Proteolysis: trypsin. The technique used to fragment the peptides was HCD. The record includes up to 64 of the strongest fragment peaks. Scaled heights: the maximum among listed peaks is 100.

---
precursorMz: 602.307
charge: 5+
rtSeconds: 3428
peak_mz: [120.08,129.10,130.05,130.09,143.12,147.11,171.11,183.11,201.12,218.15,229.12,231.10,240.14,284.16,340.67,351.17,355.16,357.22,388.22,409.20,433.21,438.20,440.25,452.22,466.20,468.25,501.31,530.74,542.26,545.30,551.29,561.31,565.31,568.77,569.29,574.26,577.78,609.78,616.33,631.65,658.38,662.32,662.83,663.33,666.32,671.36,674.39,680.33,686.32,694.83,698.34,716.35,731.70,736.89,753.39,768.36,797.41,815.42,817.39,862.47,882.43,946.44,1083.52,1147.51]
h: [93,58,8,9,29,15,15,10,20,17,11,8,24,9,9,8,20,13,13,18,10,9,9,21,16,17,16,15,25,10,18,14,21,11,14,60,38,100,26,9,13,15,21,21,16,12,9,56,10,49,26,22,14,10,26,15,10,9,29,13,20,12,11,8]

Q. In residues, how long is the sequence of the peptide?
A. 27 residues in total.

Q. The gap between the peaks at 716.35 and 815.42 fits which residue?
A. Gap: 99.07 | Match: valine (V) | Residue mass: 99.07

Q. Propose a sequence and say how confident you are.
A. EKDLTEVSTLKDLFGLASNEHDLSM[Oxidation]AK
Probability: 0.99

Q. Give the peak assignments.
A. immonium F 120.08, y1-H2O 129.10, y1-NH3 130.09, int GL-CO 143.12, y1 147.11, int GL 171.11, y2-NH3 201.12, y2 218.15, int DL 229.12, int TE 231.10, b2-H2O 240.14, y6(2+) 340.67, b3-H2O 355.16, int KDL 357.22, y4-CH4SO 388.22, y7(2+) 409.20, int DLFG 433.21, y4 452.22, b4-H2O 468.25, y5-CH4SO 501.31, y9(2+) 530.74, y10-CH4SO(2+) 542.26, b5-H2O 569.29, y10(2+) 574.26, y11-CH4SO(2+) 577.78, y11(2+) 609.78, y6-CH4SO 616.33, y6-H2O 662.32, y13-CH4SO(2+) 662.83, y13-CH4SO(2+) iso1 663.33, y12(2+) 666.32, b12-H2O(2+) 671.36, y6 680.33, y13-NH3(2+) 686.32, y13(2+) 694.83, b6-H2O 698.34, b6 716.35, y20(3+) 731.70, y7-CH4SO 753.39, y14(2+) 768.36, b7-H2O 797.41, b7 815.42, y7 817.39, y16(2+) 882.43, y8 946.44, y10-CH4SO 1083.52, y10 1147.51

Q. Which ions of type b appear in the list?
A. b6 and b7.

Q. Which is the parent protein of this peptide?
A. DCC-interacting protein 13-beta (APPL2, Q8NEU8), residues 120 to 146.